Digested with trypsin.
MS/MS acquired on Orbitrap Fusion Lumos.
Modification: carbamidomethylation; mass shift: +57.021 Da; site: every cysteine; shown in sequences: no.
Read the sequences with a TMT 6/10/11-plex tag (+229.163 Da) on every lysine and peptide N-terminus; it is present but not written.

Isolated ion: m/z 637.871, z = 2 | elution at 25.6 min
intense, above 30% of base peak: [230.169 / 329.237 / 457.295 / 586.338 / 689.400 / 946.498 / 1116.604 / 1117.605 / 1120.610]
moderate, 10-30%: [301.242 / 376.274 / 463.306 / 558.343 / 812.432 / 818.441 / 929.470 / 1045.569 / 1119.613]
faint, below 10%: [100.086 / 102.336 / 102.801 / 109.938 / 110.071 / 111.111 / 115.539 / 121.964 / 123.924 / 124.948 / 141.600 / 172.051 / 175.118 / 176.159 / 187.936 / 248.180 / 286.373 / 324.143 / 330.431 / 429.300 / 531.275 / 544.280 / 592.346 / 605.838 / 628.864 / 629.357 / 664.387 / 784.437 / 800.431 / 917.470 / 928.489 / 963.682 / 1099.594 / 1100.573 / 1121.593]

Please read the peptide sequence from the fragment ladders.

Charge 2+ and m/z 637.871 put the neutral mass of the precursor at 1273.727 Da.

Take water plus a proton (19.018) as the start and read the y series from the C-terminus:
y1 376.274: +357.256 = K(+229.16)
y2 463.306: +87.032 = S
y3 592.346: +129.040 = E
y4 689.400: +97.054 = P
y5 818.441: +129.041 = E
y6 946.498: +128.057 = Q
How far from the last y ion to MH+? 328.24 = V with the terminal +229.16

We read the b series from the N-terminus, starting from a proton (1.007):
b1 329.237: +328.230 = V with the terminal +229.16
b2 457.295: +128.058 = Q
b3 586.338: +129.043 = E
b5 812.432: +226.094 = maybe E + P; order not shown
The gap from the last b ion to the whole peptide (MH+, less water) is 444.29, which corresponds to maybe K(+229.16) + S; order not shown

Matched peptide: VQEPESK. Calculated mass: 1273.728 Da.

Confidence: 0.99
Peak assignments:
- 376.274: y1+
- 463.306: y2+
- 592.346: y3+
- 689.400: y4+
- 818.441: y5+
- 946.498: y6+
- 329.237: b1+
- 457.295: b2+
- 586.338: b3+
- 812.432: b5+
- 800.431: y5-H2O+
- 928.489: y6-H2O+
- 929.470: y6-NH3+
- 301.242: a1+
- 429.300: a2+
- 558.343: a3+
- 784.437: a5+
- 628.864: prec-H2O++
- 629.357: prec-NH3++
- 230.169: tag ion